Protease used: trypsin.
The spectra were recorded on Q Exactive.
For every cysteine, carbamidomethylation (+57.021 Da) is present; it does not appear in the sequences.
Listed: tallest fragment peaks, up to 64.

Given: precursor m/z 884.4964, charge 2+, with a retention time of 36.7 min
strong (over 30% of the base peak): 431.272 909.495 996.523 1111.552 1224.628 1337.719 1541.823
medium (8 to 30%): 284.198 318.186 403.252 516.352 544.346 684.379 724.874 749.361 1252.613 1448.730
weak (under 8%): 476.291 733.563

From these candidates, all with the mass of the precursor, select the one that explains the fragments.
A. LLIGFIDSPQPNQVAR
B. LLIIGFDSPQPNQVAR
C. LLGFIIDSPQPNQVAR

Answer: C (LLGFIIDSPQPNQVAR).

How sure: secure
Assignments:
- 284.198: b3
- 431.272: b4
- 516.352: a5
- 544.346: b5
- 684.379: y6
- 909.495: y8
- 996.523: y9
- 1111.552: y10
- 1224.628: y11
- 1337.719: y12
- 1541.823: y14